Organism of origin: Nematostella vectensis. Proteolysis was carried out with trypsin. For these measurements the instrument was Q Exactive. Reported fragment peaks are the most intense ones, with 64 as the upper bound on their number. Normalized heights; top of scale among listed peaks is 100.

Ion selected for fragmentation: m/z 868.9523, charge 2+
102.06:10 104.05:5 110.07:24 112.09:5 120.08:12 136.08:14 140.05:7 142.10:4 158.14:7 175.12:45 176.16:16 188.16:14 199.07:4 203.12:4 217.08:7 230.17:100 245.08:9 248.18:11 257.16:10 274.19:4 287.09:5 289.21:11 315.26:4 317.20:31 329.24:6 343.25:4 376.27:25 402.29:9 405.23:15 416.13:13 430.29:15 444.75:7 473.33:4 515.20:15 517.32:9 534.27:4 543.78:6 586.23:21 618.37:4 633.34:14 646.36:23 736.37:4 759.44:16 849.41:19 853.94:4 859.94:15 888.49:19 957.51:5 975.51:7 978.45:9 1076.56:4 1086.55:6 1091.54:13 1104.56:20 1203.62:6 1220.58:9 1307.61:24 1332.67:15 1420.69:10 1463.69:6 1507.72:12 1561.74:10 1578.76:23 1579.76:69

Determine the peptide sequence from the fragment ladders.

Since the precursor at m/z 868.9523 has charge 2+, its neutral mass is 1735.890 Da.

The y ions, taken from the C-terminus, build up from water plus a proton (19.018):
y1 175.12: +156.10 = R
y2 274.19: +99.07 = V
y3 405.23: +131.04 = M
y4 534.27: +129.04 = E
y5 633.34: +99.07 = V
y7 849.41: +216.07 = a gap that could be D + T, or E + S
y8 978.45: +129.04 = E
y9 1091.54: +113.09 = L/I
y10 1220.58: +129.04 = E
y11 1307.61: +87.03 = S
y12 1420.69: +113.08 = L/I
From the last y ion to the intact peptide (MH+): 316.21 = S with the terminal +229.16

b ladder, read from the N-terminal end, beginning with a proton (1.007):
b1 317.20: +316.19 = S with the terminal +229.16
b2 430.29: +113.09 = L/I
b3 517.32: +87.03 = S
b4 646.36: +129.04 = E
b5 759.44: +113.08 = L/I
b6 888.49: +129.05 = E
b7 975.51: +87.02 = S
b8 1104.56: +129.05 = E
b9 1203.62: +99.06 = V
b10 1332.67: +129.05 = E
From: last b ion; to: whole peptide (MH+ - H2O); difference: 386.22 = a gap that this step does not resolve

For the matched peptide, (tmt)-SISELESEVEMVR, the calculated mass is 1735.887 Da. Telling L from I takes more than these masses.

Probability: 99%
Matched peaks:
| m/z | ion |
|---|---|
| 102.06 | imm(E) |
| 104.05 | imm(M) |
| 112.09 | imm(R-NH3) |
| 175.12 | y1 |
| 199.07 | internal SE-H2O |
| 217.08 | internal SE |
| 230.17 | cleaved tag |
| 257.16 | y2-NH3 |
| 274.19 | y2 |
| 289.21 | a1 |
| 317.20 | b1 |
| 402.29 | a2 |
| 405.23 | y3 |
| 430.29 | b2 |
| 517.32 | b3 |
| 534.27 | y4 |
| 618.37 | a4 |
| 633.34 | y5 |
| 646.36 | b4 |
| 759.44 | b5 |
| 849.41 | y7 |
| 859.94 | parent-H2O(2+) |
| 888.49 | b6 |
| 957.51 | b7-H2O |
| 975.51 | b7 |
| 978.45 | y8 |
| 1076.56 | a8 |
| 1086.55 | b8-H2O |
| 1091.54 | y9 |
| 1104.56 | b8 |
| 1203.62 | b9 |
| 1220.58 | y10 |
| 1307.61 | y11 |
| 1332.67 | b10 |
| 1420.69 | y12 |